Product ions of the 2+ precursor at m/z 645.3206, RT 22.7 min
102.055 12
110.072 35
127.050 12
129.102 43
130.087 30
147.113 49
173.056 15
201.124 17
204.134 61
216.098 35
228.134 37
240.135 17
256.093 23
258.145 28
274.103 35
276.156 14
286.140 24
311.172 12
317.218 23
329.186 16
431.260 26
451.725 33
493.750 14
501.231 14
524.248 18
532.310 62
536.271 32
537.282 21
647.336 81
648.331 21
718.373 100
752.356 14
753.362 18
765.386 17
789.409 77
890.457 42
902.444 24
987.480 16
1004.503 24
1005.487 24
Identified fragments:
147.11  y1
204.13  y2
317.22  y3
431.26  y4
532.31  y5
647.34  y6
718.37  y7
789.41  y8
890.46  y9
1004.50  y10
173.06  b2
286.14  b3
501.23  b5
129.10  y1-H2O
130.09  y1-NH3
987.48  y10-NH3
493.75  y10-H2O(2+)
258.15  a3
216.10  internal-NT
228.13  internal-LN
Shortlist: {"GDLNTAAN(+0.98)TNLGK": "confident"}
Molecular formula: C52H88N16O22; Calculated monoisotopic mass: 1288.6259 Da; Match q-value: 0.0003; Organism: Myxococcus xanthus; Observed mass: 1288.627 Da

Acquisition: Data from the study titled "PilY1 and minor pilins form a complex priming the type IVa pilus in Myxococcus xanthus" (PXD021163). Sample: Myxococcus xanthus DK 1622. Sample conditions: strain: DK1622 derivative. The protease used was trypsin. Source instrument: Q Exactive.